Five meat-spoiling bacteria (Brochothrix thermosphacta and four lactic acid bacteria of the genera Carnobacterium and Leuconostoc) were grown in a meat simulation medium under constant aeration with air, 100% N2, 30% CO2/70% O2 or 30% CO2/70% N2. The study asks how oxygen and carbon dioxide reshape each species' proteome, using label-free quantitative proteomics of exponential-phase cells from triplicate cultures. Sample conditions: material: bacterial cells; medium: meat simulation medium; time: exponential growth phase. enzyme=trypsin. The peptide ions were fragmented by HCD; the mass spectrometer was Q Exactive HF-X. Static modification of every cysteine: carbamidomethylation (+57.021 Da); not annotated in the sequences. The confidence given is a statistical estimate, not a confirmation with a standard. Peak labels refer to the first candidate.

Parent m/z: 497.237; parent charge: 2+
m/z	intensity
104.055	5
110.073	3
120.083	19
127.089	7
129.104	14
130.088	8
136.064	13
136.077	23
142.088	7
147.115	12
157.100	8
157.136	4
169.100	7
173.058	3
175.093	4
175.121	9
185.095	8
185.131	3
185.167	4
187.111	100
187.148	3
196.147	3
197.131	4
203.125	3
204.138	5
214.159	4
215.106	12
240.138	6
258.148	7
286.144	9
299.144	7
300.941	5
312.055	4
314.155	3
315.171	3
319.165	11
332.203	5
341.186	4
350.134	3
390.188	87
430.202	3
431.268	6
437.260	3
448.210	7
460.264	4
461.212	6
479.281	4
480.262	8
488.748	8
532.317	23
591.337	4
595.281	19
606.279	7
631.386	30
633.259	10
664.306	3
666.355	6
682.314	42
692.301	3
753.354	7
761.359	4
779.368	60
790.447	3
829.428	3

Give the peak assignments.
mz,ion
187.111,a2
390.188,y7++
779.368,y7
682.314,y6
595.281,y5
120.083,imm(F)
129.104,y1-H2O
215.106,b2
147.115,y1
319.165,y3
633.259,int. PSFEGD
185.095,int. PS
157.100,int. PS-CO
130.088,y1-NH3
448.210,y4
461.212,int. PSFE
197.131,int. VP
761.359,y7-H2O
430.202,y4-H2O
664.306,y6-H2O
173.058,int. GD

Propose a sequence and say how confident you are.
1) DVPSFEGDK	99%

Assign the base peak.
m/z 187.111 is identified as a2, representing the first 2 residues (DV), charge 1+, minus CO.